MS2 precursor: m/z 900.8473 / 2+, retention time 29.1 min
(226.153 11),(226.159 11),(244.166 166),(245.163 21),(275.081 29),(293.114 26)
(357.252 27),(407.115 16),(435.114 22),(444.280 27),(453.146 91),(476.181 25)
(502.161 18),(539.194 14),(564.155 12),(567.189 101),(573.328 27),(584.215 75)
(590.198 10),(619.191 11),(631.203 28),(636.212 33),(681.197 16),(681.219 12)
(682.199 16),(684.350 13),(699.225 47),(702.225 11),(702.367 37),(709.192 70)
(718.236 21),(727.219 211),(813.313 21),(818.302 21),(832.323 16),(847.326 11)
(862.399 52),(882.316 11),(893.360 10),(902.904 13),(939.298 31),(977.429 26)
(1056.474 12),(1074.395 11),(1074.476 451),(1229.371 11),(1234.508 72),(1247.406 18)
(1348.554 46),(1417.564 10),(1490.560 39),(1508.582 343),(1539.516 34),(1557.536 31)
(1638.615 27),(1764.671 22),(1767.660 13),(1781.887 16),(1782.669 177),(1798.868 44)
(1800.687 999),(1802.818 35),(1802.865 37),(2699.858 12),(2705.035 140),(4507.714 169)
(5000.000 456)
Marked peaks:
244.166 y2 +PK
357.252 y3 +I
444.280 y4 +S
573.328 y5 +E
702.367 y6 +E
862.399 y7 +C(cam)
977.429 y8 +D
1074.476 y9 +P
1234.508 y10 +C(cam)
1348.554 y11 +N
1508.582 y12 +C(cam)
293.114 b2 +YE
453.146 b3 +C(cam)
567.189 b4 +N
727.219 b5 +C(cam)
939.298 b7 +PD
1557.536 b12
684.350 y6-H2O
1056.474 y9-H2O
1490.560 y12-H2O
1539.516 b12-H2O
539.194 a4
699.225 a5
1800.687 precursor
435.114 int. C(cam)NC(cam)
502.161 int. PDC(cam)E
564.155 int. EC(cam)NC(cam)
631.203 int. PDC(cam)EE
718.236 int. PDC(cam)EES
Potential peptides:
1. YEC(cam)NC(cam)PDC(cam)EESIPK: 0.99
Modifications: carbamidomethylation on C3, carbamidomethylation on C5 and carbamidomethylation on C8; Formula: C72H109N19O29S3; Theoretical neutral mass: 1799.6801 Da; Mass error: -0.0 ppm; Matched intensity: 64%; Order not fixed by the main ion series: Y1-E2, P13-K14

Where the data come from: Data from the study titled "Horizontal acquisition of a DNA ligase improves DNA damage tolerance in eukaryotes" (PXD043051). Material from Adineta vaga was analysed. Sample details: material: whole animal soluble protein extract. The protease here was trypsin. Run on timsTOF Pro.